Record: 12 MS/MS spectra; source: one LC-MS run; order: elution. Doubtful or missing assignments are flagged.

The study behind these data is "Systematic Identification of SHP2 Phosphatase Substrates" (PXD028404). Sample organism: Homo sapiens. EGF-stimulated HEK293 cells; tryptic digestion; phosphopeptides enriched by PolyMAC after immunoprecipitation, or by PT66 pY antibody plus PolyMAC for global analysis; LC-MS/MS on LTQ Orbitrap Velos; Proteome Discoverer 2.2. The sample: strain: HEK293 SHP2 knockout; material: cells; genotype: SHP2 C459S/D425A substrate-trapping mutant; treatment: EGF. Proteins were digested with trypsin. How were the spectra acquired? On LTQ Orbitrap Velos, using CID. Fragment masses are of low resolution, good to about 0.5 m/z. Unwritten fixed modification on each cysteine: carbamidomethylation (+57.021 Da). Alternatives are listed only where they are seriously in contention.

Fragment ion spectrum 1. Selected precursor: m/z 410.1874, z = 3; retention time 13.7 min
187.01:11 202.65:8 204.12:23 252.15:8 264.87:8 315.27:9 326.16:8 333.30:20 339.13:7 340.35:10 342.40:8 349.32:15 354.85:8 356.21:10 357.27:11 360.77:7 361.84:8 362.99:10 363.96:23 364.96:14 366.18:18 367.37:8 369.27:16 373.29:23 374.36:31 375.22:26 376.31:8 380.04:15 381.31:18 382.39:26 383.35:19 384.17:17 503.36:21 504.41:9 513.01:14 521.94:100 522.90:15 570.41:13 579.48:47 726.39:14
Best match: ADSHEGEVAEGK
ID confidence: confident
Interpreted peaks:
- y2 +GK, 204.12
- y3 +E, 333.30
- y4²⁺ +A, 202.65
- y5 +V, 503.36
- y10²⁺, 521.94
- y11²⁺ +D, 579.48
- b2 +AD, 187.01
- b7, 726.39
- b7²⁺, 363.96
- y3-H2O, 315.27
- y10-H2O³⁺, 342.40
- b7-H2O²⁺, 354.85
- y5 isotope, 504.41

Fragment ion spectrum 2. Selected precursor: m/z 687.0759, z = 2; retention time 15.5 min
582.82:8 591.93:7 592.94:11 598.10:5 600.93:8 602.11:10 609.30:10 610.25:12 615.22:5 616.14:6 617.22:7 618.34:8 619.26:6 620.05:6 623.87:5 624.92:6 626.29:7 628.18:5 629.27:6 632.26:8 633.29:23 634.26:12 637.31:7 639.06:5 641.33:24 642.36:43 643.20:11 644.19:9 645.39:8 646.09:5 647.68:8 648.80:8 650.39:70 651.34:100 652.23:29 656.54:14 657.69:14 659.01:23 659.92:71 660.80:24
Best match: no reliable match

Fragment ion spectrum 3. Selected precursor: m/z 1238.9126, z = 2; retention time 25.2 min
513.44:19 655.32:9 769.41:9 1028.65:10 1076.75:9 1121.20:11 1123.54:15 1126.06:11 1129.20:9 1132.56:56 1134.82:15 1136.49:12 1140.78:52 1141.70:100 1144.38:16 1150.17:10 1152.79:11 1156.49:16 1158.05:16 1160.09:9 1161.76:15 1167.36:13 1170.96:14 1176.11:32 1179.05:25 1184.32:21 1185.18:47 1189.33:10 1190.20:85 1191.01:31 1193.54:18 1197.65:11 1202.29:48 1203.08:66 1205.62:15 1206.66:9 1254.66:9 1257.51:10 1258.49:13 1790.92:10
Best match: RQIDS[Phospho]S[Phospho]EEDDDEEDYDNDK
ID confidence: unlikely
Other candidates: RQIDSS[Phospho]EEDDDEEDY[Phospho]DNDK, unlikely; RQIDS[Phospho]SEEDDDEEDY[Phospho]DNDK, unlikely
Interpreted peaks, assuming the first:
- y6, 769.41
- y10, 1257.51
- b4, 513.44
- b9-H2O, 1202.29
- p-H3PO4²⁺, 1190.20

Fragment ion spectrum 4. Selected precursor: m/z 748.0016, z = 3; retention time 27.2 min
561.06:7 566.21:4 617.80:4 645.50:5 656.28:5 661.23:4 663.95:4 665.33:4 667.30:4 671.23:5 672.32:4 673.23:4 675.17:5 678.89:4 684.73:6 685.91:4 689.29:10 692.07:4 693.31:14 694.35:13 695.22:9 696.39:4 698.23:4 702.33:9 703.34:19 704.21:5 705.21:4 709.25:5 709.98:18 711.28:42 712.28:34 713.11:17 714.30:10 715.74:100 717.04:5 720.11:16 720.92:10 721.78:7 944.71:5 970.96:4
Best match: AGQGHDVLRADS[Phospho]HEGEVAEGK
ID confidence: probable
Interpreted peaks:
- y7, 689.29
- b6, 566.21
- b7 +V, 665.33
- b13-H3PO4²⁺, 663.95
- b19-H3PO4²⁺, 970.96
- p-H3PO4³⁺, 715.74

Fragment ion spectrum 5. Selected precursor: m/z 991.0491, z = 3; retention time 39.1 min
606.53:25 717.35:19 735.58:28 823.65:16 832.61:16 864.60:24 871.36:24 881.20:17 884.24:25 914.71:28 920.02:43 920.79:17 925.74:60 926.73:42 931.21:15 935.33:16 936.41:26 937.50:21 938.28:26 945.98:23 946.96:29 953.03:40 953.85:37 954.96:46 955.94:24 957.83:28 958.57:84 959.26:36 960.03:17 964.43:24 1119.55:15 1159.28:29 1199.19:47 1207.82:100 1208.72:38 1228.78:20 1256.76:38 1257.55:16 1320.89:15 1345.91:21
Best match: ALFKPPEDS[Phospho]QDDESDS[Phospho]DAEEEQTTK
ID confidence: unlikely
Other candidates: ALFKPPEDS[Phospho]QDDES[Phospho]DSDAEEEQTTK, unlikely; ALFKPPEDSQDDES[Phospho]DS[Phospho]DAEEEQTTK, unlikely
Interpreted peaks, assuming the first:
- y5, 606.53
- y6 +E, 735.58
- y7 +E, 864.60
- y14²⁺, 832.61
- y21²⁺, 1256.76
- y22²⁺ +K, 1320.89
- y14-H2O²⁺, 823.65
- y20-H3PO4²⁺ or y19²⁺, 1159.28
- b21-H3PO4²⁺ or y20-H2O²⁺, 1199.19
- y21-H3PO4²⁺ or y20²⁺, 1207.82
- p-H3PO4³⁺, 958.57

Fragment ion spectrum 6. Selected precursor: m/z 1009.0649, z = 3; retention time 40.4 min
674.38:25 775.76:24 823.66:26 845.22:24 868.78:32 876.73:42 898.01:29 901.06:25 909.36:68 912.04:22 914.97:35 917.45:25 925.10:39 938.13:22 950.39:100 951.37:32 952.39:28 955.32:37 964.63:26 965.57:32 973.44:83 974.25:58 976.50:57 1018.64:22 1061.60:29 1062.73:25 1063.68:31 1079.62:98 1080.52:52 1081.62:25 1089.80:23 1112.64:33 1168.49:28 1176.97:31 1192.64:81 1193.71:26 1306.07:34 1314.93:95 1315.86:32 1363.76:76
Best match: GENPFEIQDHS[Phospho]QDQQIEGDEEDEEK
ID confidence: probable
Interpreted peaks:
- y8, 950.39
- y9 +E, 1079.62
- y10 +I, 1192.64
- y21²⁺, 1314.93
- y22³⁺ +P, 909.36
- b6, 674.38
- b15²⁺, 917.45
- y9-H2O, 1061.60
- b15-H3PO4²⁺, 868.78
- b16-H3PO4²⁺, 925.10
- p-H3PO4³⁺, 976.50
- y8 isotope, 951.37
- y9-H2O isotope, 1062.73
- y9 isotope, 1080.52
- y10 isotope, 1193.71

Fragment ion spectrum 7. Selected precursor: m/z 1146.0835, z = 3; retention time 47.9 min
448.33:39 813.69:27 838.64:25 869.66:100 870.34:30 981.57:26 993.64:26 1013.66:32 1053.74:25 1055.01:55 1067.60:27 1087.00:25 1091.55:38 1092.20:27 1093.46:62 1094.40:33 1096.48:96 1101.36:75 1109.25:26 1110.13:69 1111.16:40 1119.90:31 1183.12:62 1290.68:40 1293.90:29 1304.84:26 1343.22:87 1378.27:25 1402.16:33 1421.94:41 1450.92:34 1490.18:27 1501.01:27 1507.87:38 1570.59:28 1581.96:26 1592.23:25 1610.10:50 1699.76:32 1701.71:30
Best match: M[Oxidation]AGFDGSAWDEEEEEPPDHQY[Phospho]Y[Phospho]NDFPGK
ID confidence: probable
Interpreted peaks:
- y4, 448.33
- y13²⁺, 869.66
- y21²⁺, 1378.27
- y22²⁺ +S, 1421.94
- y24²⁺ +DG, 1507.87
- b14, 1570.59
- b15 +E, 1699.76
- y26-H2O³⁺, 1067.60

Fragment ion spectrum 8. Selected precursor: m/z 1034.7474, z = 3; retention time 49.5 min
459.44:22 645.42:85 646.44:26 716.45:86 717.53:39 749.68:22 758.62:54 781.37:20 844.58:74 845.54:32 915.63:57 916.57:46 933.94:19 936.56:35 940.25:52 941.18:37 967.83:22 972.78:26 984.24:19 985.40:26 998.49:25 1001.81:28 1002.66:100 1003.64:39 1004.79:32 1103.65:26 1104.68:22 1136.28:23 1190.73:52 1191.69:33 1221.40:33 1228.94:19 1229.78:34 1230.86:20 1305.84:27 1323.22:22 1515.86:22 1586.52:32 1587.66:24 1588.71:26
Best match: unassigned

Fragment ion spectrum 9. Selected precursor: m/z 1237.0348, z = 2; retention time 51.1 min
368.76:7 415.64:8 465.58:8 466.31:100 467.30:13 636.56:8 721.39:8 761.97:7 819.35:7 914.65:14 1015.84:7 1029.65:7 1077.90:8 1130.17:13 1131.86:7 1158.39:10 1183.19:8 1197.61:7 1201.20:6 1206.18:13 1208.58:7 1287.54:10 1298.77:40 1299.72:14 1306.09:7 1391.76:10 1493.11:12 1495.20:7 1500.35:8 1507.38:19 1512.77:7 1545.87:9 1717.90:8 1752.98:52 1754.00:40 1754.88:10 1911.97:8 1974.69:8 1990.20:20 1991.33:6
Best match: EEGYELPY[Phospho]NPATDDYAVPPPR
ID confidence: probable
Interpreted peaks:
- y4, 466.31
- y6 +AV, 636.56
- y8 +DY, 914.65
- y9 +D, 1029.65
- y12 +PAT, 1298.77
- y15 +PY[Phospho]N, 1752.98
- b6, 721.39
- y14-H2O²⁺, 819.35
- b9-NH3, 1158.39
- y4 isotope, 467.30
- y12 isotope, 1299.72
- y15 isotope, 1754.00

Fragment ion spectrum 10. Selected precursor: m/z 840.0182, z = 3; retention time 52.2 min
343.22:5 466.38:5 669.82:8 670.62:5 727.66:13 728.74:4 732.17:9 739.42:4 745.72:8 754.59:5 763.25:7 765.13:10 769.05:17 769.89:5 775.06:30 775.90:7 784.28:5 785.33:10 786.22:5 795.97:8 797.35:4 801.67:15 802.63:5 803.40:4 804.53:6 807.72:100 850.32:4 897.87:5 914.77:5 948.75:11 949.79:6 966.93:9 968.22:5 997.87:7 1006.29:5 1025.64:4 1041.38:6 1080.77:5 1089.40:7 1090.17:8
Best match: AGNS[Phospho]DS[Phospho]EEDDANGRVELILEPK
ID confidence: probable
Interpreted peaks:
- y12²⁺, 669.82
- y13²⁺ +D, 727.66
- y14²⁺ +D, 785.33
- y17-H3PO4²⁺, 948.75
- b18-H3PO4²⁺, 968.22
- p-H3PO4³⁺, 807.72

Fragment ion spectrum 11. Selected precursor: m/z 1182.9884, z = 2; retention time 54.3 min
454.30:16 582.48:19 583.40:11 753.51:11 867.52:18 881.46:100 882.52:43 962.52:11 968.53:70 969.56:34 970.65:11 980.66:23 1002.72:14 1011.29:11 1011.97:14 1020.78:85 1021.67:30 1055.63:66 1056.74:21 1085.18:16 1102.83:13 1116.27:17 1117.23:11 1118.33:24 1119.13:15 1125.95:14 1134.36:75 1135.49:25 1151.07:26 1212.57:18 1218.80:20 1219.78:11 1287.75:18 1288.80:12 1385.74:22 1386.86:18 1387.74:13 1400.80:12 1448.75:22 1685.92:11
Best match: INPIY[Phospho]DALS[Phospho]YSSPSDSYQGK
ID confidence: possible
Other candidates: INPIY[Phospho]DALSYSS[Phospho]PSDSYQGK, unlikely; INPIY[Phospho]DALSYS[Phospho]SPSDSYQGK, unlikely
Interpreted peaks, assuming the first:
- y5, 582.48
- y8 +PSD, 881.46
- y9 +S, 968.53
- y10 +S, 1055.63
- y11 +Y, 1218.80
- y12 +S[Phospho], 1385.74
- b7, 867.52
- b8 +L, 980.66
- y12-H3PO4, 1287.75
- y13-H3PO4, 1400.80
- y18-H3PO4²⁺, 1020.78
- b8-H2O, 962.52
- b10-H3PO4, 1212.57
- b15-H3PO4, 1685.92
- p-H3PO4²⁺, 1134.36
- y8 isotope, 882.52
- y9 isotope, 969.56
- y10 isotope, 1056.74
- y11 isotope, 1219.78
- y12-H3PO4 isotope, 1288.80

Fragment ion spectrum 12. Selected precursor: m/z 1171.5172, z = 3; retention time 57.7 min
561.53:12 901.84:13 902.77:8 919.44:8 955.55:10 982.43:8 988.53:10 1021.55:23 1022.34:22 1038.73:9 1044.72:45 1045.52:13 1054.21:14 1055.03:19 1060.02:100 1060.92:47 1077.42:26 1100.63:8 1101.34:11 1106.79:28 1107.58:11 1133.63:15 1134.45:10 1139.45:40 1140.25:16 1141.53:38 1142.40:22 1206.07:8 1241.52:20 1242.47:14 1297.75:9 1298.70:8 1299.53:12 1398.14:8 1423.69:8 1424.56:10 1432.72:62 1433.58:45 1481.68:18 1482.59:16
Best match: DAS[Phospho]PTPS[Phospho]TDAEYPANGSGADRIYDLNIPAFVK
ID confidence: unlikely
Other candidates: DAS[Phospho]PT[Phospho]PSTDAEYPANGSGADRIYDLNIPAFVK, unlikely; DAS[Phospho]PTPST[Phospho]DAEYPANGSGADRIYDLNIPAFVK, unlikely; DASPT[Phospho]PS[Phospho]TDAEYPANGSGADRIYDLNIPAFVK, unlikely
Interpreted peaks, assuming the first:
- y5, 561.53
- y20²⁺, 1060.02
- y21²⁺ +Y, 1141.53
- y22²⁺ +E, 1206.07
- y23²⁺ +A, 1241.52
- y26²⁺ +S[Phospho]TD, 1432.72
- y27²⁺ +P, 1481.68
- y29³⁺ +PT, 1054.21
- y26-H2O²⁺, 1423.69
- y31-H3PO4³⁺, 1100.63
- y28³⁺ or y29-H3PO4³⁺, 1021.55